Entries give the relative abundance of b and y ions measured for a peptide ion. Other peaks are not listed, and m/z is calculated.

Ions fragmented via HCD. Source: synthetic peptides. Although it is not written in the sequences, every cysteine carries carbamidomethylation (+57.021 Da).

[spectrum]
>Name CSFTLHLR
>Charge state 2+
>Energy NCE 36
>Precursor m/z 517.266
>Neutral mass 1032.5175
m/z = 175.119; rel_int = 470; annotation = y1
m/z = 248.070; rel_int = 370; annotation = b2
m/z = 269.677; rel_int = 60; annotation = y4²⁺
m/z = 288.203; rel_int = 330; annotation = y2
m/z = 320.200; rel_int = 80; annotation = y5²⁺
m/z = 393.735; rel_int = 70; annotation = y6²⁺
m/z = 395.138; rel_int = 130; annotation = b3
m/z = 425.262; rel_int = 639; annotation = y3
m/z = 437.251; rel_int = 30; annotation = y7²⁺
m/z = 496.186; rel_int = 30; annotation = b4
m/z = 538.346; rel_int = 609; annotation = y4
m/z = 639.394; rel_int = 999; annotation = y5
m/z = 746.329; rel_int = 20; annotation = b6
m/z = 786.462; rel_int = 959; annotation = y6
m/z = 873.494; rel_int = 549; annotation = y7

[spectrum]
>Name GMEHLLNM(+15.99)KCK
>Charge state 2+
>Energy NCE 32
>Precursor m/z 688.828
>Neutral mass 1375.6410
m/z = 147.113; rel_int = 230; annotation = y1
m/z = 189.069; rel_int = 230; annotation = b2
m/z = 307.143; rel_int = 999; annotation = y2
m/z = 318.112; rel_int = 77; annotation = b3
m/z = 435.238; rel_int = 192; annotation = y3
m/z = 455.171; rel_int = 768; annotation = b4
m/z = 530.276; rel_int = 538; annotation = y8²⁺
m/z = 568.255; rel_int = 768; annotation = b5
m/z = 582.274; rel_int = 115; annotation = y4
m/z = 594.797; rel_int = 192; annotation = y9²⁺
m/z = 615.775; rel_int = 230; annotation = b10²⁺
m/z = 660.317; rel_int = 115; annotation = y10²⁺
m/z = 681.339; rel_int = 500; annotation = b6
m/z = 696.317; rel_int = 346; annotation = y5
m/z = 795.382; rel_int = 154; annotation = b7
m/z = 809.401; rel_int = 615; annotation = y6
m/z = 922.485; rel_int = 461; annotation = y7
m/z = 942.417; rel_int = 115; annotation = b8
m/z = 1059.544; rel_int = 230; annotation = y8
m/z = 1070.512; rel_int = 115; annotation = b9

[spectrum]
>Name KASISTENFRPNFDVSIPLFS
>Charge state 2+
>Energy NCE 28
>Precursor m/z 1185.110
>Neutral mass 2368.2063
m/z = 200.139; rel_int = 20; annotation = b2
m/z = 253.118; rel_int = 160; annotation = y2
m/z = 287.171; rel_int = 10; annotation = b3
m/z = 366.202; rel_int = 20; annotation = y3
m/z = 400.255; rel_int = 50; annotation = b4
m/z = 463.255; rel_int = 999; annotation = y4
m/z = 487.287; rel_int = 20; annotation = b5
m/z = 576.339; rel_int = 60; annotation = y5
m/z = 717.378; rel_int = 30; annotation = b7
m/z = 804.394; rel_int = 110; annotation = b14²⁺
m/z = 831.421; rel_int = 20; annotation = b8
m/z = 853.928; rel_int = 100; annotation = b15²⁺
m/z = 897.444; rel_int = 390; annotation = b16²⁺
m/z = 953.987; rel_int = 729; annotation = b17²⁺
m/z = 978.489; rel_int = 30; annotation = b9
m/z = 1002.513; rel_int = 140; annotation = b18²⁺
m/z = 1059.055; rel_int = 290; annotation = b19²⁺
m/z = 1132.589; rel_int = 270; annotation = b20²⁺
m/z = 1134.590; rel_int = 60; annotation = b10

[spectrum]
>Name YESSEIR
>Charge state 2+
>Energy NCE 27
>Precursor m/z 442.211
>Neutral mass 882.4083
m/z = 175.119; rel_int = 40; annotation = y1
m/z = 288.203; rel_int = 100; annotation = y2
m/z = 293.113; rel_int = 210; annotation = b2
m/z = 380.145; rel_int = 10; annotation = b3
m/z = 417.246; rel_int = 30; annotation = y3
m/z = 504.278; rel_int = 90; annotation = y4
m/z = 591.310; rel_int = 999; annotation = y5
m/z = 720.352; rel_int = 290; annotation = y6

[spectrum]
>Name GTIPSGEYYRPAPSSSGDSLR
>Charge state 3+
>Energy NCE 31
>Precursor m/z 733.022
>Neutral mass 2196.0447
m/z = 159.076; rel_int = 20; annotation = b2
m/z = 175.119; rel_int = 50; annotation = y1
m/z = 375.235; rel_int = 130; annotation = y3
m/z = 453.220; rel_int = 10; annotation = y9²⁺
m/z = 615.315; rel_int = 20; annotation = y12²⁺
m/z = 634.315; rel_int = 10; annotation = y6
m/z = 696.847; rel_int = 50; annotation = y13²⁺
m/z = 721.348; rel_int = 20; annotation = y7
m/z = 778.379; rel_int = 130; annotation = y14²⁺
m/z = 808.380; rel_int = 20; annotation = y8
m/z = 842.900; rel_int = 40; annotation = y15²⁺
m/z = 854.402; rel_int = 20; annotation = b17²⁺
m/z = 871.411; rel_int = 290; annotation = y16²⁺
m/z = 905.432; rel_int = 50; annotation = y9
m/z = 914.927; rel_int = 509; annotation = y17²⁺
m/z = 955.432; rel_int = 50; annotation = b19²⁺
m/z = 963.453; rel_int = 999; annotation = y18²⁺
m/z = 1019.995; rel_int = 20; annotation = y19²⁺
m/z = 1073.522; rel_int = 70; annotation = y11

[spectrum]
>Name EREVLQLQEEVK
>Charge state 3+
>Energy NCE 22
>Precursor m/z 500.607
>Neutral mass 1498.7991
m/z = 147.113; rel_int = 170; annotation = y1
m/z = 246.181; rel_int = 130; annotation = y2
m/z = 257.635; rel_int = 70; annotation = b4²⁺
m/z = 286.151; rel_int = 20; annotation = b2
m/z = 314.177; rel_int = 310; annotation = b5²⁺
m/z = 316.666; rel_int = 170; annotation = y5²⁺
m/z = 373.208; rel_int = 430; annotation = y6²⁺
m/z = 375.224; rel_int = 70; annotation = y3
m/z = 378.206; rel_int = 999; annotation = b6²⁺
m/z = 415.194; rel_int = 50; annotation = b3
m/z = 434.748; rel_int = 400; annotation = b7²⁺
m/z = 437.237; rel_int = 210; annotation = y7²⁺
m/z = 493.779; rel_int = 70; annotation = y8²⁺
m/z = 498.777; rel_int = 90; annotation = b8²⁺
m/z = 504.266; rel_int = 490; annotation = y4
m/z = 514.262; rel_int = 889; annotation = b4
m/z = 563.299; rel_int = 40; annotation = b9²⁺
m/z = 627.346; rel_int = 689; annotation = b5
m/z = 627.820; rel_int = 80; annotation = b10²⁺
m/z = 632.325; rel_int = 899; annotation = y5
m/z = 677.354; rel_int = 30; annotation = b11²⁺
m/z = 745.409; rel_int = 919; annotation = y6
m/z = 755.405; rel_int = 549; annotation = b6
m/z = 868.489; rel_int = 80; annotation = b7
m/z = 873.468; rel_int = 220; annotation = y7